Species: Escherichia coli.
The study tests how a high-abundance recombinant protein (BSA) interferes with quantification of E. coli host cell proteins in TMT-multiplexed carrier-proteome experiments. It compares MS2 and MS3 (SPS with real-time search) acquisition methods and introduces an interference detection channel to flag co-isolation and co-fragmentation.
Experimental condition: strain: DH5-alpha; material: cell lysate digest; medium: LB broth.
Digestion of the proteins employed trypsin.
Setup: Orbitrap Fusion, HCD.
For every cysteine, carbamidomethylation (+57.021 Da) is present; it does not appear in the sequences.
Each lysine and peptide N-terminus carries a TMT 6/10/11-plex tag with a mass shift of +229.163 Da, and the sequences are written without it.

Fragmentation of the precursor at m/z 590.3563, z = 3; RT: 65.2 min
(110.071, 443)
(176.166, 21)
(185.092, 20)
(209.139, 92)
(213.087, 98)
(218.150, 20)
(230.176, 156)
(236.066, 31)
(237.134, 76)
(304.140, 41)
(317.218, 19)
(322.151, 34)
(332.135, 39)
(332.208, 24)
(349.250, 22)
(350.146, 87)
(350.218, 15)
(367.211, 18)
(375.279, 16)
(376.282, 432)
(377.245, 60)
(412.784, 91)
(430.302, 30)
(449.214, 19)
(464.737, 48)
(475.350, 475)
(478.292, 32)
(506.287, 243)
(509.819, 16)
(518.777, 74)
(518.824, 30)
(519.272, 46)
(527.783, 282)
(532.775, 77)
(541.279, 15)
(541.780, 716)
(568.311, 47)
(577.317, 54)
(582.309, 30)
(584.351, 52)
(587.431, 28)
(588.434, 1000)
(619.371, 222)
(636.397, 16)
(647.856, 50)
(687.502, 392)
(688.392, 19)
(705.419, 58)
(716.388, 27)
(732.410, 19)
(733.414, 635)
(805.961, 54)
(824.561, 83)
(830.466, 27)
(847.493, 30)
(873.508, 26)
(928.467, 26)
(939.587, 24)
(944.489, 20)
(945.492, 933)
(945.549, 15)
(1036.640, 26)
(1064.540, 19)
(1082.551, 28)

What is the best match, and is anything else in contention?
FELNPDHVLVK 99%

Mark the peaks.
H immonium 110.071; internal PD-CO 185.092; internal HV-CO 209.139; internal PD 213.087; internal HV 237.134; a1 349.250; internal PDH 350.146; internal HVL 350.218; y1 376.282; b1 377.245; y5^2 412.784; internal PDHV 449.214; y2 475.350; a2 478.292; b2 506.287; y7-H2O^2 509.819; y7^2 518.824; b7-H2O^2 532.775; b7^2 541.780; b8-H2O^2 582.309; prec-H2O^3 584.351; y3 588.434; b3 619.371; b9^2 647.856; y4 687.502; b10-H2O^2 688.392; a4 705.419; b4-NH3 716.388; b4 733.414; y5 824.561; b5 830.466; b6-NH3 928.467; y6 939.587; b6 945.492; y7 1036.640; b7-H2O 1064.540; b7 1082.551

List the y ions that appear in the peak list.
y1, y2, y3, y4, y5, y6 and y7.

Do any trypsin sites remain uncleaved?
Zero missed sites.

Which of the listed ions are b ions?
b1, b2, b3, b4, b5, b6, b7 and b9.

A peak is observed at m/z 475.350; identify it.
The ion y2 gives the peak at m/z 475.350; it corresponds to the last 2 residues (VK), charge 1+.